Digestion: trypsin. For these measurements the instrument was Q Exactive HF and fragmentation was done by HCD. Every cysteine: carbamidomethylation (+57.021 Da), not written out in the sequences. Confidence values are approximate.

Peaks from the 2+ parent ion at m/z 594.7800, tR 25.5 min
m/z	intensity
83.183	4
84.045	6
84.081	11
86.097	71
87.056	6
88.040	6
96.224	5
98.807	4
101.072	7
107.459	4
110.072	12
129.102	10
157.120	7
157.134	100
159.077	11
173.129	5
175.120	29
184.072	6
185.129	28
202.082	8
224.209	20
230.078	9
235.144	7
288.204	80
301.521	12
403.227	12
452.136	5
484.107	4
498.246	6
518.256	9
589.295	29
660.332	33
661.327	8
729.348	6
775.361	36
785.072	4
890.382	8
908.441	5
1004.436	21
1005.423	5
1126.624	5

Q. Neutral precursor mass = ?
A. Neutral mass: 1187.545 Da; formula: (m/z − 1.00728) × 2.

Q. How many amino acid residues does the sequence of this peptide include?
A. The peptide is 11 residues long.

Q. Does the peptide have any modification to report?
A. Yes, the peptide bears deamidation on N5.

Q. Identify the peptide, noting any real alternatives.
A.
  AINDN(deam)AADDIR (0.99)

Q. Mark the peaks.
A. 86.097: immonium L/I | 87.056: immonium N | 88.040: immonium D | 157.134: a(2) | 175.120: y(1) | 185.129: b(2) | 202.082: internal ND-CO | 230.078: internal ND | 288.204: y(2) | 403.227: y(3) | 518.256: y(4) | 589.295: y(5) | 660.332: y(6) | 775.361: y(7) | 890.382: y(8) | 1004.436: y(9)

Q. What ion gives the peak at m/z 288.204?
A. That peak, m/z 288.204, is y(2): the last 2 residues (IR), charge 1+.